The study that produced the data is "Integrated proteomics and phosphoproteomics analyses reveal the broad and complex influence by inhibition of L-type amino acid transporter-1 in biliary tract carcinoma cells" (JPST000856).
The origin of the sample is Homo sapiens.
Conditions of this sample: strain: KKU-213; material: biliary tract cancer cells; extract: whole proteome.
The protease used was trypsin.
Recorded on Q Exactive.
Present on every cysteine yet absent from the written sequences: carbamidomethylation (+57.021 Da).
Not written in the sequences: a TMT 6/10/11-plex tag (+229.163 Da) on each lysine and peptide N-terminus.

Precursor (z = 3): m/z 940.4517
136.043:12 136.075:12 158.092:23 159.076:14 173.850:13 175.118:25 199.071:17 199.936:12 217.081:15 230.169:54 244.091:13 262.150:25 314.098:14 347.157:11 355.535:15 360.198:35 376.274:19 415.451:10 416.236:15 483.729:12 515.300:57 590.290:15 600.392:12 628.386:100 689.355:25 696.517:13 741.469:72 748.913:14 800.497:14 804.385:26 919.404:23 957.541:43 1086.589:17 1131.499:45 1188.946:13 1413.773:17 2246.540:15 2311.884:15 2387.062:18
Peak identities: y1 +R 175.118, y3 +GQ 360.198, y5 +TE 590.290, y6 +V 689.355, y7 +D 804.385, y8 +N(+0.98) 919.404, y10 +PD 1131.499, b2 +EG 416.236, b3 +V 515.300, b4 +I 628.386, b5 +L 741.469, b7 +TN(+0.98) 957.541, b8 +E 1086.589, y1-17 158.092, y23-17 2387.062, a4 600.392, int SA 159.076, int TN(+0.98)-18 199.071, int TN(+0.98) 217.081, cleaved tag 230.169
Peptide call: EGVILTN(+0.98)ESAASTGQPDN(+0.98)DVTEGQR 0.98
Modifications: deamidation on N7 and deamidation on N18
Formula: C112[13C]4H188N31[15N]O49
Theoretical neutral mass: 2818.3307 Da
Mass error: +0.9 ppm
Backbone bonds with an ion: 13 of 24
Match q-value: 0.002
Organism: Homo sapiens